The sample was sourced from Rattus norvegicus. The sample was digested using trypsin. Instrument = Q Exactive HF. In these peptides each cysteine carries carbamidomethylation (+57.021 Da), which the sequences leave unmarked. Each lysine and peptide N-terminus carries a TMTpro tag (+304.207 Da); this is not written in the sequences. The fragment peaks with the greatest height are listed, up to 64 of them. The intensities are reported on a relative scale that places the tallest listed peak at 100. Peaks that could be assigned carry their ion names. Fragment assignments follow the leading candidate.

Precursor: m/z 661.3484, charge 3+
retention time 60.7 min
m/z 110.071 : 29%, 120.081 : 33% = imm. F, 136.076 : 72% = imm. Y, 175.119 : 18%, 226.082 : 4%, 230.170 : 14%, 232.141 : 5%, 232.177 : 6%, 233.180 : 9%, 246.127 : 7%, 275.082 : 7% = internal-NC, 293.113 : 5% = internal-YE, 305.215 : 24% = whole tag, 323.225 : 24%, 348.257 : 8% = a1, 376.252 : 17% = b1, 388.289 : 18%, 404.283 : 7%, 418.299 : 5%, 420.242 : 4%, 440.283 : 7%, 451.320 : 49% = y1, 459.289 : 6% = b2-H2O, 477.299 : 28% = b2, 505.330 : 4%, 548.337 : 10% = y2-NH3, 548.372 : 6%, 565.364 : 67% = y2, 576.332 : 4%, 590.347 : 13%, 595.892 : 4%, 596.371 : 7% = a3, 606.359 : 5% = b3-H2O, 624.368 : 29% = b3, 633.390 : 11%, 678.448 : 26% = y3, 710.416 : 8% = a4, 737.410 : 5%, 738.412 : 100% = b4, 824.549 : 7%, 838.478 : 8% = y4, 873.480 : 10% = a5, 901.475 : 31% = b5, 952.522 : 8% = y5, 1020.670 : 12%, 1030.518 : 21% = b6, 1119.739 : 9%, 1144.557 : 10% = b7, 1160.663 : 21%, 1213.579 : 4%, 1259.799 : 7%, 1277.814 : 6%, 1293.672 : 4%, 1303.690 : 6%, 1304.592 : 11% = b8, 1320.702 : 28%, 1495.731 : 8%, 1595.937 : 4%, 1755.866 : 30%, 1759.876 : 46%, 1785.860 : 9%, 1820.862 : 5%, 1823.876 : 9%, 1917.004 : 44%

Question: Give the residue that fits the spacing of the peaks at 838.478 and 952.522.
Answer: A gap of 114.044 fits asparagine (N), residue mass 114.043.

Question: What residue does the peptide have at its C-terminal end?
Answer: The residue is lysine (K).

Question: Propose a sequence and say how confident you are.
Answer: ATFNYENCLNK, near certain, 99%

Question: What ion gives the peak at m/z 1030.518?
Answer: m/z 1030.518 represents b6, namely the first 6 residues (ATFNYE), charge 1+.

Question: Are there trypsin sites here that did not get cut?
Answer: No, none.